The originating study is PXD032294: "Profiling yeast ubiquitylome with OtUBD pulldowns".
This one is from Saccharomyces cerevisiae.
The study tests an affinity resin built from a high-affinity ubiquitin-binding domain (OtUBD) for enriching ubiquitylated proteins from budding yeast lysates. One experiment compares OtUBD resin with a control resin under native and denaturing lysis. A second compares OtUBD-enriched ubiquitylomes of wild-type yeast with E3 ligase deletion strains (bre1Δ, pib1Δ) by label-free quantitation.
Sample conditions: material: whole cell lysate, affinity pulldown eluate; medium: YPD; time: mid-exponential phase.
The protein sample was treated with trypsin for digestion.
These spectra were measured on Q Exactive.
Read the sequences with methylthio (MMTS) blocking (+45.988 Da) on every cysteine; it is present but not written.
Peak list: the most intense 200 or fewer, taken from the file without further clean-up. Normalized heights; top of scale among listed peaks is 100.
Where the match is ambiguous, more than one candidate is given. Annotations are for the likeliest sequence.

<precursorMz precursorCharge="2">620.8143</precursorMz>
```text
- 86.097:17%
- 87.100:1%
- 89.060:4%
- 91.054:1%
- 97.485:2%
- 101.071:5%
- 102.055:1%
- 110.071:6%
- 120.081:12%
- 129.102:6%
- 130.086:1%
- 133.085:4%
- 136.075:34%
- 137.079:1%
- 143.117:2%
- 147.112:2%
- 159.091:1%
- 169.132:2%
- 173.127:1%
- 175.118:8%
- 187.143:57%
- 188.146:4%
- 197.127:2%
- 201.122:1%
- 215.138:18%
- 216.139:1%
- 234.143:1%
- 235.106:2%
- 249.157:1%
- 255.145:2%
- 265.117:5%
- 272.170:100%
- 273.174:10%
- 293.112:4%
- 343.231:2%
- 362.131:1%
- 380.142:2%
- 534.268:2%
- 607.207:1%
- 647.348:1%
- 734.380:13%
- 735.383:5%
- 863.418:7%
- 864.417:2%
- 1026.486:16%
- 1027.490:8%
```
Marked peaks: 175.12 y1, 272.17 y2, 534.27 y4, 647.35 y5, 734.38 y6, 863.42 y7, 1026.49 y8, 215.14 b2, 255.15 y2-NH3, 197.13 b2-H2O, 187.14 a2, 173.13 int SL-CO, 201.12 int SL, 265.12 int YE-CO, 293.11 int YE, 362.13 int YES-H2O, 380.14 int YES, 86.10 imm L/I, 102.06 imm E, 120.08 imm F, 136.08 imm Y, 87.10 imm L/I iso1, 137.08 imm Y iso1, 188.15 a2 iso1, 216.14 b2 iso1, 273.17 y2 iso1, 735.38 y6 iso1, 864.42 y7 iso1, 1027.49 y8 iso1
Top hit: TLYESLFDPR
ID confidence: 0.99
PTMs: none
Theoretical neutral mass: 1239.6136 Da
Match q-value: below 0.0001
Protein's organism: Saccharomyces cerevisiae
Order not shown by the fragments: T1-L2, F7-D8